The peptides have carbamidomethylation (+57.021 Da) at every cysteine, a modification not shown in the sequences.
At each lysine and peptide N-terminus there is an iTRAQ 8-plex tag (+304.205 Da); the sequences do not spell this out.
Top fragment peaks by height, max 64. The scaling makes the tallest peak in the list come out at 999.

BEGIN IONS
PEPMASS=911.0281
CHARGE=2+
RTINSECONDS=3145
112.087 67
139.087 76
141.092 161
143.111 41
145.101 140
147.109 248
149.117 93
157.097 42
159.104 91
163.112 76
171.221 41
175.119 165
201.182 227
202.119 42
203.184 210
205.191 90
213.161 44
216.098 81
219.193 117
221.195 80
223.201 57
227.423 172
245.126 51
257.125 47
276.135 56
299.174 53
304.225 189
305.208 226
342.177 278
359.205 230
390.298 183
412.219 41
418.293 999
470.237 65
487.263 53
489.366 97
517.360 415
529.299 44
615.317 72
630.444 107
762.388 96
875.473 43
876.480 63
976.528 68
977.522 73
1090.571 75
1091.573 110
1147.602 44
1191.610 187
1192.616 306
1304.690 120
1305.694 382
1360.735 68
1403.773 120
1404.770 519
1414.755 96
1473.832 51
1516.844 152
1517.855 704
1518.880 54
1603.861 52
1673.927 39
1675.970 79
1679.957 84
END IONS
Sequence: LVITNTLFQQPSR
Match confidence: 0.99
Modified residues: only the fixed ones
Chemical formula: C75[13C]7H137N22[15N]O23
Calculated mass: 1820.0463 Da
Precursor mass error: -2.5 ppm
Bond coverage: 11 of 12
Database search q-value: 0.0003
Protein: p97Bcnt protein (p97bcnt, B6F238)
Protein's organism: Capra hircus
Residues whose order the peaks leave open: P11-S12
Peak identities:
| m/z | ion |
|---|---|
| 112.09 | immonium R-NH3 |
| 175.12 | y1 |
| 245.13 | y2-NH3 |
| 342.18 | y3-NH3 |
| 359.21 | y3 |
| 390.30 | a1 |
| 418.29 | b1 |
| 470.24 | y4-NH3 |
| 487.26 | y4 |
| 489.37 | a2 |
| 517.36 | b2 |
| 615.32 | y5 |
| 630.44 | b3 |
| 762.39 | y6 |
| 875.47 | y7 |
| 976.53 | y8 |
| 1090.57 | y9 |
| 1191.61 | y10 |
| 1304.69 | y11 |
| 1403.77 | y12 |

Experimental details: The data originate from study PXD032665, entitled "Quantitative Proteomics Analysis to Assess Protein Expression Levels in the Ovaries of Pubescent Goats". The specimen is from Capra hircus. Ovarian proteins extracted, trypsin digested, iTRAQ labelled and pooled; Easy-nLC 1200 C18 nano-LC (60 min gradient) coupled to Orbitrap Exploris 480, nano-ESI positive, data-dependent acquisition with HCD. Recorded for this sample: strain: Anhui white goat; material: ovary; itraq mix: prepubertal and pubertal ovaries. Digested with trypsin.